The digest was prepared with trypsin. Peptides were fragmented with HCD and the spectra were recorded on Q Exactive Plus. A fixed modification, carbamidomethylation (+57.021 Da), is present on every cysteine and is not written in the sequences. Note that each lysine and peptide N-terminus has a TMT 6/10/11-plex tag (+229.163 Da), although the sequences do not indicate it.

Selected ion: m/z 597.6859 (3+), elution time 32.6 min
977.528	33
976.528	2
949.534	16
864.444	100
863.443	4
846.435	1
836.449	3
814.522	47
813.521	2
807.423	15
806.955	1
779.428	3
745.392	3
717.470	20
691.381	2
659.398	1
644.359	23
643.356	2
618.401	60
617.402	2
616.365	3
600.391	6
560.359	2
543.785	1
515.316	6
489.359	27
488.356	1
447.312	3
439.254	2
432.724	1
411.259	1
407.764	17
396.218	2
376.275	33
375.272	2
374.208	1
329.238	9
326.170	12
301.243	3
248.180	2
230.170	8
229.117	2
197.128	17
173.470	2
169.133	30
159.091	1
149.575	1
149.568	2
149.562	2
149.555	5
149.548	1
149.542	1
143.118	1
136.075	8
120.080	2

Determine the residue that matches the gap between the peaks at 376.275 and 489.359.
The step is 113.084; leucine or isoleucine (L/I) has residue mass 113.084 and matches it.

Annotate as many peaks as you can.
m/z 376.275: y1 +K
m/z 489.359: y2 +I
m/z 618.401: y3 +E
m/z 717.470: y4 +V
m/z 814.522: y5 +P
m/z 407.764: y5^2
m/z 329.238: b1 +V
m/z 515.316: b2 +W
m/z 644.359: b3 +E
m/z 807.423: b4 +Y
m/z 864.444: b5 +G
m/z 977.528: b6 +I
m/z 600.391: y3-H2O
m/z 846.435: b5-H2O
m/z 301.243: a1
m/z 616.365: a3
m/z 779.428: a4
m/z 836.449: a5
m/z 949.534: a6
m/z 169.133: internal-PV-CO
m/z 197.128: internal-PV
m/z 229.117: internal-VE
m/z 326.170: internal-PVE
m/z 439.254: internal-IPVE
m/z 136.075: imm. Y
m/z 159.091: imm. W
m/z 230.170: intact tag

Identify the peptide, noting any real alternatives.
VWEYGIPVEIK
Est. probability: 99%

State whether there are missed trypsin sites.
None were missed.

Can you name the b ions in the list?
b1, b2, b3, b4, b5 and b6.

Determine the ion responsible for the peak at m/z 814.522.
m/z 814.522 is labelled y5, which refers to the last 5 residues (PVEIK), charge 1+.

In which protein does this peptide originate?
Uncharacterized protein (CTHT_0017830, G0S2N1, Chaetomium thermophilum), residues 409 to 419.